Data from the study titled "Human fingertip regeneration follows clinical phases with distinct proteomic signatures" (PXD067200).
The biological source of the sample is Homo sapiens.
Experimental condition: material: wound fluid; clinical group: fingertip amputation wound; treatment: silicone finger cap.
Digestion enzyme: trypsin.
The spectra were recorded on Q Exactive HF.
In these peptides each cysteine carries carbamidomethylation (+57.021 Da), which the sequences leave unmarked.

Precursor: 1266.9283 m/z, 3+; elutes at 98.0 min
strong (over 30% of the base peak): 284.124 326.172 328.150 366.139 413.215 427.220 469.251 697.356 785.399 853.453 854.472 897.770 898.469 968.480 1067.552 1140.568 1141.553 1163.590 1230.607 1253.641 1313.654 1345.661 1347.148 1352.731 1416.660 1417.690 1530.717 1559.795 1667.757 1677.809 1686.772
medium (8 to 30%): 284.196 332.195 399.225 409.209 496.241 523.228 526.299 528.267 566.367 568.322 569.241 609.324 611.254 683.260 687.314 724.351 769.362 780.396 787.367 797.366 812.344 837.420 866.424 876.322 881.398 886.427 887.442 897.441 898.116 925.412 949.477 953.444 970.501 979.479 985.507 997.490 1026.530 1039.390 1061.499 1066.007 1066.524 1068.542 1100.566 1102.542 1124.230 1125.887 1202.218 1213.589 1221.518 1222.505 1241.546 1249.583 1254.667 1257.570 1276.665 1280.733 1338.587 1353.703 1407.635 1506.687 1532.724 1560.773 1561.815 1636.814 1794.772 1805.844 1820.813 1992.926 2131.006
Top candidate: TPEVTCVVVDVSHEDPEVQ(deam)FNWYVDGVEVHNAK (60%); TPEVTCVVVDVSHEDPEVQFNWYVDGVEVHNAK via the M+1 peak (25%)
Deamidation and a 13C precursor both add about 1 Da.
Protein's organism: Homo sapiens
Observed mass: 3797.763 Da
Assigned peaks (best match): y8 at 853.453, y11 at 1230.607, b3 at 328.150, y10 at 1067.552, y9 at 968.480, b4 at 427.220, y4 at 469.251, b15 at 1667.757, y13 at 1530.717, y6 at 697.356, int PEV at 326.172, y29++ at 1686.772, y14 at 1677.809, b7 at 787.367, y5 at 568.322, b8 at 886.427, y18++ at 1066.524, b5 at 528.267, b9 at 985.507, b19++ at 1061.499, b18 at 1992.926, y26++ at 1506.687, b4-H2O at 409.209, a4 at 399.225, y11-NH3 at 1213.589, y16++ at 953.444, y24++ at 1407.635, y3 at 332.195, b7-H2O at 769.362